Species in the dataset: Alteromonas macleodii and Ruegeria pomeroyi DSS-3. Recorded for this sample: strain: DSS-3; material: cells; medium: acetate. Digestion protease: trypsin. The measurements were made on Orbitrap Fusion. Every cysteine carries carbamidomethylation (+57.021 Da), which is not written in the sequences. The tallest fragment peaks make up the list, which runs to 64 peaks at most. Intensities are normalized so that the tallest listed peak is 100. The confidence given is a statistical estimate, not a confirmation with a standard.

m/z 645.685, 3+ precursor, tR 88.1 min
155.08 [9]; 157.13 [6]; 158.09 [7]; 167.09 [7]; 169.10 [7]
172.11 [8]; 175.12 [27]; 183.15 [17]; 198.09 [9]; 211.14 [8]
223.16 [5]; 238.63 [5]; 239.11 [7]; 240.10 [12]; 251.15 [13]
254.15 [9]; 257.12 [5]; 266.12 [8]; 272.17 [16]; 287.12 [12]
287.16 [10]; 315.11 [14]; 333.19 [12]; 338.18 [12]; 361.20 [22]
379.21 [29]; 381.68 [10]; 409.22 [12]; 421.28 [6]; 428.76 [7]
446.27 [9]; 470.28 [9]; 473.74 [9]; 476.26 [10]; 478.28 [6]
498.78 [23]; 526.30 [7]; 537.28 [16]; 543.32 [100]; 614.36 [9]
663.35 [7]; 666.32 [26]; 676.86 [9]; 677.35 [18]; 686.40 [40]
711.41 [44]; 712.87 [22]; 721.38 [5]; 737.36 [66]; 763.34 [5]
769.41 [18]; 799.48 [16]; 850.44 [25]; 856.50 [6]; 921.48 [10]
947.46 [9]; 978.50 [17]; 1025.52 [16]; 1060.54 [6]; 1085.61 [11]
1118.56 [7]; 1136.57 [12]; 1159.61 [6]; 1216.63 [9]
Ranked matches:
1. HLQPPIIGTGAIAEQAYR (prob. 99%)
Calculated monoisotopic mass: 1934.0374 Da | Explained intensity: 51% | Backbone bonds with an ion: 16 of 17 | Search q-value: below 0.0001 | Observed mass: 1934.033 Da | Order not shown by the fragments: H1-L2
Peak assignments: y1-NH3 = 158.09, y1 = 175.12, int(PI-CO) = 183.15, int(PI) = 211.14, a2 = 223.16, b4++ = 238.63, b2 = 251.15, b5++ = 287.16, y2 = 338.18, b3-H2O = 361.20, b3 = 379.21, y3 = 409.22, int(PPII) = 421.28, b8++ = 428.76, b9-H2O++ = 470.28, b4 = 476.26, b10-H2O++ = 498.78, y4 = 537.28, y5 = 666.32, b6 = 686.40, y6 = 737.36, b7 = 799.48, y7 = 850.44, b8 = 856.50, y8 = 921.48, y9 = 978.50, b11 = 1085.61, y11-H2O = 1118.56, y11 = 1136.57